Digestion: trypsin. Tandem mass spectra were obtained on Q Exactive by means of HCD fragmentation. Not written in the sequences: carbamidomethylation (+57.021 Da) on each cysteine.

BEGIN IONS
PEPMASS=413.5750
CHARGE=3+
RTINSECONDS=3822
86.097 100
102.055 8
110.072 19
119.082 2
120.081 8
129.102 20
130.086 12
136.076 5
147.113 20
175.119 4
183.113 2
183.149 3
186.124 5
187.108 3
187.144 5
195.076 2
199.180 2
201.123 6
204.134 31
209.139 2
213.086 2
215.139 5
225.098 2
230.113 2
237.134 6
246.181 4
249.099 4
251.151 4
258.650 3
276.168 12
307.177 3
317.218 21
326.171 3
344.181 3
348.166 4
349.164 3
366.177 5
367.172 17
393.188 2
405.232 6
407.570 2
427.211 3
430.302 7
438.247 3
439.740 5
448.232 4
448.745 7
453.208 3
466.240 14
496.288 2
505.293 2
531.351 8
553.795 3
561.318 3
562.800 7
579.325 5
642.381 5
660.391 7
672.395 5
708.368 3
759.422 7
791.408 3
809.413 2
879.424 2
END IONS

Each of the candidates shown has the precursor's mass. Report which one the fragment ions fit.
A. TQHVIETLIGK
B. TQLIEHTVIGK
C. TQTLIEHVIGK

A; TQHVIETLIGK. How many b and y ions does each candidate match? 12 for A, 4 for B and 4 for C.

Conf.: 99%
What each peak is:
86.097 imm L/I
102.055 imm E
110.072 imm H
129.102 y_1-H2O
130.086 y_1-NH3
147.113 y_1
186.124 y_2-H2O
187.108 y_2-NH3
187.144 int(TL-CO)
204.134 y_2
209.139 int(HV-CO)
213.086 b_2-NH3
215.139 int(TL)
230.113 b_2
237.134 int(HV)
317.218 y_3
326.171 int(IET-H2O)
344.181 int(IET)
349.164 b_3-H2O
367.172 b_3
407.570 prec-H2O+++
430.302 y_4
438.247 a_4
448.232 b_4-H2O
466.240 b_4
531.351 y_5
561.318 b_5-H2O
579.325 b_5
642.381 y_6-H2O
660.391 y_6
708.368 b_6
791.408 b_7-H2O
809.413 b_7